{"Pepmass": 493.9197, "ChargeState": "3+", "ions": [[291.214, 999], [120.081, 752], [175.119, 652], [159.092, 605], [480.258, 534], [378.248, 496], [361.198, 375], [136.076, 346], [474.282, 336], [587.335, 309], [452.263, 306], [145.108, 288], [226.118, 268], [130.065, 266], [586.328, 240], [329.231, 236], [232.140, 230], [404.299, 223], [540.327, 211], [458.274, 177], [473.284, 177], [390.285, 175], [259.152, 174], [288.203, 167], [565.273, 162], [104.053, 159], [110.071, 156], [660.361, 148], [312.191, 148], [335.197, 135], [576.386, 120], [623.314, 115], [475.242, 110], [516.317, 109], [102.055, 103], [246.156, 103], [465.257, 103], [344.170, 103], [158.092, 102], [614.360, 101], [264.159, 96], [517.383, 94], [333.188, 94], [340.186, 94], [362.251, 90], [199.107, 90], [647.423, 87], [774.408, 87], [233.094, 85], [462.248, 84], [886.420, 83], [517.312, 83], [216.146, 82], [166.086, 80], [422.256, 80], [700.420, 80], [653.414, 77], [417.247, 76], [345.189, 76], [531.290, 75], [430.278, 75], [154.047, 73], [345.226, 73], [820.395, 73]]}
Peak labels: 120.081 immonium F, 175.119 y1, 159.092 immonium W, 480.258 b3, 361.198 y2, 474.282 y3, 452.263 a3, 145.108 cleaved tag, 660.361 y4, 102.055 immonium E, 246.156 b1, 344.170 y2-NH3, 158.092 y1-NH3, 333.188 b2, 774.408 y5, 462.248 b3-H2O, 886.420 y6-NH3, 820.395 b6
Top candidate: (itraq4)-TSFPENWLWR
Match confidence: confident
Chemical formula: C68[13C]3H98N17[15N]O17 | Explained intensity: 39% | Stretches of unproven order: P4-E5

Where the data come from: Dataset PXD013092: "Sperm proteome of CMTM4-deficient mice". Species sampled: Mus musculus. Enzyme used for proteolysis: trypsin. Instrument | Q Exactive.